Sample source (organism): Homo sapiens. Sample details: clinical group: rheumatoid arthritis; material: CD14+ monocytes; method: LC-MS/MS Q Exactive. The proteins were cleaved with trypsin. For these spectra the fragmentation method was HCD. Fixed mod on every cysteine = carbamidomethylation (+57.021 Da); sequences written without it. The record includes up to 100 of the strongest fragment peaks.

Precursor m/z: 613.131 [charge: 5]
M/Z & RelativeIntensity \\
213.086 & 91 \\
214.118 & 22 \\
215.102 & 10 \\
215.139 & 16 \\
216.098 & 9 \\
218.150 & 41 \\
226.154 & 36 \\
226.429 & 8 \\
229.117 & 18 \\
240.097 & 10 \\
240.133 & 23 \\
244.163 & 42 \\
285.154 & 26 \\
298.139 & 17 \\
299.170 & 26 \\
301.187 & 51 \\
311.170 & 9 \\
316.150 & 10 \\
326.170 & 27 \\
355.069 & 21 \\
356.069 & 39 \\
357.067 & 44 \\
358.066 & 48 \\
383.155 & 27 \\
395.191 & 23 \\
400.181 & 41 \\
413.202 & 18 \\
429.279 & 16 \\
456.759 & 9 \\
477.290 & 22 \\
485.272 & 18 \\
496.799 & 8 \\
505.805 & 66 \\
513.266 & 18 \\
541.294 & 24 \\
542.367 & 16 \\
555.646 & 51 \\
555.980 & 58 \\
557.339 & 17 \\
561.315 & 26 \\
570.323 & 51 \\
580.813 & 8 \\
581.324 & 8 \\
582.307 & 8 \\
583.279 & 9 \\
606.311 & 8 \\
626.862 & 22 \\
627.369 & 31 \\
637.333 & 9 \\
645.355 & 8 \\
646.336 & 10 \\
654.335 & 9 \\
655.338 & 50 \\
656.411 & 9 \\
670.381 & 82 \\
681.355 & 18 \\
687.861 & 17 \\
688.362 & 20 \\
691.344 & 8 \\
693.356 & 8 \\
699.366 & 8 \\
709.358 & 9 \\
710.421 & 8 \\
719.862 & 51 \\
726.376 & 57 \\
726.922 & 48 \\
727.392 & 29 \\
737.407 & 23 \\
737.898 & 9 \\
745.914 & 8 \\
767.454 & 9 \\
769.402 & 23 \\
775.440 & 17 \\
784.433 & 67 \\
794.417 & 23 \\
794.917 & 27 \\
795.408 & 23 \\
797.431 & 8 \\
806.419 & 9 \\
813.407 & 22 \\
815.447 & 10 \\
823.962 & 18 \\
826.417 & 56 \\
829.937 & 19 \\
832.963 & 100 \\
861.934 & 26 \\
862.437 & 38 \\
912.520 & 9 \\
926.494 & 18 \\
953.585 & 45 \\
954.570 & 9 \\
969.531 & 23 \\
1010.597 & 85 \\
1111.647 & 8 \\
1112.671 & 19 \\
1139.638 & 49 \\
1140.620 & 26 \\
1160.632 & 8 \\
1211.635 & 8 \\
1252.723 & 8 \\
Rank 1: ANVDISAPKVDTNAPDLSLEGPEGKLKGPK selected as M+1
Assignment confidence: 0.85
Also possible: something unlisted 0.15
Theoretical neutral mass: 3059.6139 Da
Matched intensity: 58%
Backbone bonds with an ion: 17 of 29
Protein: Neuroblast differentiation-associated protein AHNAK (AHNAK, Q09666)
Residues: 1025-1054
Neutral mass: 3060.619 Da (M+1 peak)
Order not fixed by the main ion series: A1-V3, S6-A7, P8-T12, N13-A14, P22-K25, P29-K30
Interpreted peaks: 213.086: int PD, 214.118: int NV, 215.102: int VD, 216.098: int TN, 226.154: y2-H2O, 229.117: int DI, 244.163: y2, 285.154: b3, 298.139: int DIS-H2O, 301.187: y3, 316.150: int DIS, 326.170: int PDL, 383.155: b4-NH3, 400.181: b4, 413.202: int PDLS, 429.279: y4, 477.290: y9++, 485.272: a5, 496.799: y10-H2O++, 505.805: y10++, 513.266: b5, 541.294: int PKVDT, 542.367: y5, 555.646: y16+++, 555.980: y16+++ isotope, 561.315: y11-H2O++, 570.323: y11++, 583.279: b6-NH3, 606.311: b12++, 626.862: y12++, 627.369: y12++ isotope, 654.335: b13-H2O++, 655.338: int PKVDTN, 670.381: y13++, 726.922: y14++, 775.440: y15-H2O++, 784.433: y15++, 797.431: y23+++, 823.962: y16-H2O++, 832.963: y16++, 953.585: y9, 1010.597: y10, 1139.638: y11, 1211.635: b12, 1252.723: y12